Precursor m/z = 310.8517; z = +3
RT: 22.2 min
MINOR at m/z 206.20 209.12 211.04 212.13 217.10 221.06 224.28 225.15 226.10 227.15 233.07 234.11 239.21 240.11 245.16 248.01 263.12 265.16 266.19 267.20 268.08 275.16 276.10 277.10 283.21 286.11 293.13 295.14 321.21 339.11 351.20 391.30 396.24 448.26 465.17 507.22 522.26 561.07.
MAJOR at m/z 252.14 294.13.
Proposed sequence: KPIGSGPFK
Est. probability: 0.98
Also possible: none found
Calculated mass: 929.5335 Da; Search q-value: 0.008
Ion assignments: y2 at 294.13, y3 at 391.30, y4 at 448.26, b2 at 226.10, b4 at 396.24, b2-NH3 at 209.12, b3-H2O at 321.21

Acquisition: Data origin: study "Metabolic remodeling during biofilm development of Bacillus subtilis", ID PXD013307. Source species: Bacillus subtilis subsp. subtilis NCIB 3610 = ATCC 6051 = DSM 10. Recorded for this sample: strain: NCIB 3610; material: pellicle biofilm cells; time: 28 h. The protease used was trypsin. The fragments were produced by HCD. Fragments were measured at unit resolution, so match them within 0.5 m/z.